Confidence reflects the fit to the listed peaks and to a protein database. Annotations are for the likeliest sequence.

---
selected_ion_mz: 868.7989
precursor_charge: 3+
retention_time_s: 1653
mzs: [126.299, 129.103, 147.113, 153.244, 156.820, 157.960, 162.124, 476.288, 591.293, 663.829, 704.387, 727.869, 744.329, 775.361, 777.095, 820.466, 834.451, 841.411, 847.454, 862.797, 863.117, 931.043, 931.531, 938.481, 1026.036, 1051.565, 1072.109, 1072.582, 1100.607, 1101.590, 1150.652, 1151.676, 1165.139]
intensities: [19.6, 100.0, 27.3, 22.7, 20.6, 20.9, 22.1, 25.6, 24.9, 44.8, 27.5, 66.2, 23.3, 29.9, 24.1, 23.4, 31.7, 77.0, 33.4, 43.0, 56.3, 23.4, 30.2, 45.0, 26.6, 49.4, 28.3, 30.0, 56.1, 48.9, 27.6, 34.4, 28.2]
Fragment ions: {"y1": 147.113, "y5": 591.293, "y6": 704.387, "y8": 938.481, "y9": 1051.565, "y10": 1150.652, "y20^2": 1100.607, "b7": 744.329, "b12^2": 663.829, "b13^2": 727.869, "y1-H2O": 129.103, "p-CH4SO^3": 847.454, "p-H2O^3": 862.797, "p-NH3^3": 863.117}
Proposed sequence: M(+15.99)EKGPANPEVKEKVLAYLDTVEK, probability 0.90
Modifications: oxidation on M1 | Formula: C115H190N28O38S | Calculated mass: 2603.3517 Da | Error: +8.9 ppm | Cleavages seen: 9 of 22 | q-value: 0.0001 | Protein match: MarR-type HTH domain (DEACI_0670, A0A8S0WW30) | Taxon: Acididesulfobacillus acetoxydans | Order taken from the database: M1-K3, G4-N7, P8-E12, A16-Y17, D19-E22

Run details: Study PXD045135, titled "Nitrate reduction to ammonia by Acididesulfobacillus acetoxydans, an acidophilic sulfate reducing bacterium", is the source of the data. Sample organism: Acididesulfobacillus acetoxydans. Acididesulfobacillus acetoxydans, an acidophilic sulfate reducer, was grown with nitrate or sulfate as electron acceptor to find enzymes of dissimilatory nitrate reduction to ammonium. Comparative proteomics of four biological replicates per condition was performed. Sample details: strain: DSM 29876; material: cells; medium: anoxic basal medium with glycerol and yeast extract; time: mid-exponential phase; treatment: sulfate as electron acceptor (20 mM sulfate). Digestion was done with trypsin. Recorded with HCD fragmentation (instrument: Orbitrap Exploris 480).